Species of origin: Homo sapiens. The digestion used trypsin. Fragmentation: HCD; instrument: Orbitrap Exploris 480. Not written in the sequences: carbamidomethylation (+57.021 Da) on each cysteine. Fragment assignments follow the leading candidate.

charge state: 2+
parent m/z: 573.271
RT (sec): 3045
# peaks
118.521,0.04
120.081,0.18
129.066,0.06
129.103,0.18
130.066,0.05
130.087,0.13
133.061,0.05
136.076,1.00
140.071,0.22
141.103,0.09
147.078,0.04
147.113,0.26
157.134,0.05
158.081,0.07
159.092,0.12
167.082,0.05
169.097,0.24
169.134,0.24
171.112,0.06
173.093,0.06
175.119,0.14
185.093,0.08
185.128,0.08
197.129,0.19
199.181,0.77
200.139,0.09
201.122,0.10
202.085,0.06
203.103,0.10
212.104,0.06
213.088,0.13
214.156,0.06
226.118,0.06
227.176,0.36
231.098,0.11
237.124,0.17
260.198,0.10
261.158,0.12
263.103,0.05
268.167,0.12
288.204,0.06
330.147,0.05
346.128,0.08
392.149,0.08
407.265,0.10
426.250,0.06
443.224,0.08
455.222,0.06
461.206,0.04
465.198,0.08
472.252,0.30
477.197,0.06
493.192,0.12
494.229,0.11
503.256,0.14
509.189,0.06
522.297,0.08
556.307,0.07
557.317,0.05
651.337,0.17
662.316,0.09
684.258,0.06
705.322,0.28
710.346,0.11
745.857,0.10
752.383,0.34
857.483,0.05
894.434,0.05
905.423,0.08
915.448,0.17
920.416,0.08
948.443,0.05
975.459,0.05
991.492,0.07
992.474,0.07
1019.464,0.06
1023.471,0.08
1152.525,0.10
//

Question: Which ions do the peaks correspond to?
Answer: 147.11 is y1 | 260.20 is y2 | 407.27 is y3 | 522.30 is y4 | 651.34 is y5 | 752.38 is y6 | 915.45 is y7 | 231.10 is b2 | 129.10 is y1-H2O | 130.09 is y1-NH3 | 213.09 is b2-H2O | 477.20 is b4-H2O | 203.10 is a2 | 346.13 is internal TED | 392.15 is internal EDF | 493.19 is internal TEDF | 509.19 is internal YTED | 120.08 is immonium F | 136.08 is immonium Y

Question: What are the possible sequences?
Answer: ETYTEDFIK
Assignment confidence: 99%
Runners-up: none close

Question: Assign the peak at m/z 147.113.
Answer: Identity of m/z 147.113: y1 - the last residue (K), charge 1+.